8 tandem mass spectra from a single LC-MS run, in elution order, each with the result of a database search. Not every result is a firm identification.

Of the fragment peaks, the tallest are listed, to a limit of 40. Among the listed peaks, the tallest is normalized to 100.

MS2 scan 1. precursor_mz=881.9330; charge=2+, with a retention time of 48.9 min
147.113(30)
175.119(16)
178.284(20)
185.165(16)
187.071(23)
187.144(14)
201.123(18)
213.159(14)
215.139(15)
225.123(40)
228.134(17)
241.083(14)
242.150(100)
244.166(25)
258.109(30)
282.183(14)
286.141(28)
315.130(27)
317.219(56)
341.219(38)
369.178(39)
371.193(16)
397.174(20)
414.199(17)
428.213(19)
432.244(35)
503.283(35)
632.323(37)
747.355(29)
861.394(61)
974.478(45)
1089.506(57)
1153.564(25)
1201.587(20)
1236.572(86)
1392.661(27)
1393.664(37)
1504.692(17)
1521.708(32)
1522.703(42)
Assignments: 147.113 y1 +K, 317.219 y3 +GI, 432.244 y4 +N[Deamidated], 503.283 y5 +A, 632.323 y6 +E, 747.355 y7 +N[Deamidated], 861.394 y8 +N, 974.478 y9 +I, 1089.506 y10 +D, 1236.572 y11 +F, 1392.661 y13 +GV, 1521.708 y14 +E, 242.150 b2 +IQ, 371.193 b3 +E, 428.213 b4 +G, 1504.692 y14-NH3, 225.123 b2-NH3, 187.071 internal EG, 228.134 internal IN, 258.109 internal QE, 286.141 internal EGV, 315.130 internal QEG, 414.199 internal QEGV, 1393.664 y13 M+1, 1522.703 y14 M+1
Match: IQEGVFDINN[Deamidated]EAN[Deamidated]GIK - 98%
Calculated monoisotopic mass: 1761.8421 Da
Precursor mass error: +5.3 ppm
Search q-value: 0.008
Precursor neutral mass: 1761.851 Da

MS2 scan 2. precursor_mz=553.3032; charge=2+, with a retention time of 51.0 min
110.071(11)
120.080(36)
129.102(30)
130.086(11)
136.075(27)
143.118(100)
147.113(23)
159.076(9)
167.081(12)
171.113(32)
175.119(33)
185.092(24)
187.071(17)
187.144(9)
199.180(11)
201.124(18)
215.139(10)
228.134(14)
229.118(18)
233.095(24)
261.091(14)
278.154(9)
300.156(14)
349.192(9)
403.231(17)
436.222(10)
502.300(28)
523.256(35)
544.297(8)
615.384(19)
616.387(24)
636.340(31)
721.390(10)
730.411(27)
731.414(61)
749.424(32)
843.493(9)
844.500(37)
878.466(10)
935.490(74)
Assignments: no assignments
Match: no peptide assigned
Precursor neutral mass: 1104.592 Da

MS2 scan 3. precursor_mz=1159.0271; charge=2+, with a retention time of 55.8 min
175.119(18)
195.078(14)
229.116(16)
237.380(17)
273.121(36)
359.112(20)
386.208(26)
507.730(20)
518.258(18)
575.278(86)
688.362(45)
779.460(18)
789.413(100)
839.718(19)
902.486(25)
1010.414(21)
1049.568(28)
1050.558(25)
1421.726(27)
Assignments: 518.258 y4, 575.278 y5 +G, 688.362 y6 +L, 789.413 y7 +T, 902.486 y8 +I, 1049.568 y9 +F, 273.121 b3 +SGQ, 386.208 y3-NH3
Match: SGQYSEDEGWQFITLGDQQK via the M+1 peak - 85%; SGQYSEDEGWQ[Deamidated]FITLGDQQK - 5%
Either deamidation, or the instrument picked a heavier isotope.
Calculated monoisotopic mass: 2315.0342 Da
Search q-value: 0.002
Precursor neutral mass: 2316.040 Da (M+1 peak)

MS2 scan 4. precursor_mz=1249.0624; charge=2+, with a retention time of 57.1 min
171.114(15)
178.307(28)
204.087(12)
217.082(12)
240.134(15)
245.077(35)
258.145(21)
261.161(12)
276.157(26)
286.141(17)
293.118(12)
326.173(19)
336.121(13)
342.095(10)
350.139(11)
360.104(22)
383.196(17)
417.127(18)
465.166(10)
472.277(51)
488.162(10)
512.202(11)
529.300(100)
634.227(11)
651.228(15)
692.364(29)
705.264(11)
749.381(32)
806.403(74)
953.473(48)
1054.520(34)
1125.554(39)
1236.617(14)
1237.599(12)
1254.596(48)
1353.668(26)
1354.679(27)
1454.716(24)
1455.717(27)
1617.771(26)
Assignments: 276.157 y2 +EK, 472.277 y4 +PV, 529.300 y5 +G, 692.364 y6 +Y, 749.381 y7 +G, 806.403 y8 +G, 953.473 y9 +F, 1054.520 y10 +T, 1125.554 y11 +A, 1254.596 y12 +E, 1353.668 y13 +V, 1454.716 y14 +T, 1617.771 y15 +Y, 171.114 b2 +AV, 286.141 b3 +D, 512.202 b5-H2O, 258.145 a3, 217.082 internal DE-CO, 245.077 internal DE, 326.173 internal PVE, 336.121 internal DGY, 342.095 internal DED-H2O, 360.104 internal DED, 383.196 internal GPVE, 417.127 internal DEDG, 1354.679 y13 M+1, 1455.717 y14 M+1
Match: AVDEDGYEYTVEATFGGYGPVEK via the M+1 peak - 99%
Calculated monoisotopic mass: 2495.1016 Da
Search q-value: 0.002
Precursor neutral mass: 2496.110 Da (M+1 peak)

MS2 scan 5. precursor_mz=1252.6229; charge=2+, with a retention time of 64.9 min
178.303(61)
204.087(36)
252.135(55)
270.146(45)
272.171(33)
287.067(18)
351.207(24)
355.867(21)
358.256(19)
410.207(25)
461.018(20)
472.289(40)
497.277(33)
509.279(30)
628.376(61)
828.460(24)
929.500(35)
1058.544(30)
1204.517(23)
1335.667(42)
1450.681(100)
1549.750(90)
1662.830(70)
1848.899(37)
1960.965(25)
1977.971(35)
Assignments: 272.171 y2 +PR, 472.289 y4 +SL, 628.376 y6 +GV, 828.460 y8 +AE, 929.500 y9 +T, 1058.544 y10 +E, 1335.667 y12 +NY, 1450.681 y13 +D, 1549.750 y14 +V, 1662.830 y15 +L, 1848.899 y16 +W, 1977.971 y17 +Q[Deamidated], 1960.965 y17-NH3, 410.207 b5-H2O, 509.279 b6-H2O, 252.135 internal PAT-H2O, 270.146 internal PAT
Match: ASPATVQ[Deamidated]WLVDNYETAEGVSLPR - 80%; ASPATVQWLVDNYETAEGVSLPR via the M+1 peak - 10%
Either deamidation, or the instrument picked a heavier isotope.
Precursor neutral mass: 2503.231 Da

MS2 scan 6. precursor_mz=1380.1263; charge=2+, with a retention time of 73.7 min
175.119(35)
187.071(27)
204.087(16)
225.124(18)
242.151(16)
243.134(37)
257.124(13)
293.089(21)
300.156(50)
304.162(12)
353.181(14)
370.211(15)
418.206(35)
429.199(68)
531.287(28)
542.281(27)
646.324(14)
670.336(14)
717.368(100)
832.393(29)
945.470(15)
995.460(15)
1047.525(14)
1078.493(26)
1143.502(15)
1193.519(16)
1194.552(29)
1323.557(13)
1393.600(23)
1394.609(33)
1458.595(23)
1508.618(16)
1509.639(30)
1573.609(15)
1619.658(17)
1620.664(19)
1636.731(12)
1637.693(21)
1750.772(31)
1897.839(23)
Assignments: 175.119 y1 +R, 304.162 y2 +E, 418.206 y3 +N, 531.287 y4 +L, 717.368 y5 +W, 832.393 y6 +D, 995.460 y7 +Y, 370.211 internal LQQ
Match: DSLELQQFIQDAEDMYDWLNER via the M+1 peak - 90%
Calculated monoisotopic mass: 2757.2228 Da
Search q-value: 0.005
Precursor neutral mass: 2758.238 Da (M+1 peak)

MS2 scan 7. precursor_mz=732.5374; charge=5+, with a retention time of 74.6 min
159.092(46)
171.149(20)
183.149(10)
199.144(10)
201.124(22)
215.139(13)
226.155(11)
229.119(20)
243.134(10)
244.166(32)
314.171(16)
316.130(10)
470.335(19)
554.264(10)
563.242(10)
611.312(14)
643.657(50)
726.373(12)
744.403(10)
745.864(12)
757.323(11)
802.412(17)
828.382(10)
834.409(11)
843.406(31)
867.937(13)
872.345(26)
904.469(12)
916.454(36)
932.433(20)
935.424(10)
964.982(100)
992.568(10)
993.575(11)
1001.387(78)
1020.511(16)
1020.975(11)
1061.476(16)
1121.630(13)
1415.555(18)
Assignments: no assignments
Match: none found
Precursor neutral mass: 3657.651 Da

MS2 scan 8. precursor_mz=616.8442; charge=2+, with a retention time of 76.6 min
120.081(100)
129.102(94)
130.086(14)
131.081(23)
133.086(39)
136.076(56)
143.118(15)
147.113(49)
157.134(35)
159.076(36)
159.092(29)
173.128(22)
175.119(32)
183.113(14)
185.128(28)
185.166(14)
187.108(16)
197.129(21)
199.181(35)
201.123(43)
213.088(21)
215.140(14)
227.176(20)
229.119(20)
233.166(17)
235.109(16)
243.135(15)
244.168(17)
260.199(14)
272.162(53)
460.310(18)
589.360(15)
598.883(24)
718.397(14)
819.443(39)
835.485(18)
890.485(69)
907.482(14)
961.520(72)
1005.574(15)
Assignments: no assignments
Match: unidentified
Precursor neutral mass: 1231.674 Da

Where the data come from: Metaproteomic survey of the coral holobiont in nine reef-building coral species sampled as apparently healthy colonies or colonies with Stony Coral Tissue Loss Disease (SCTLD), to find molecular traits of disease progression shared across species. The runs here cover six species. Sample conditions: organism: Pseudodiploria clivosa; material: coral nubbin (tissue with skeleton). Digestion of the proteins employed trypsin. Recorded on Orbitrap Fusion Lumos.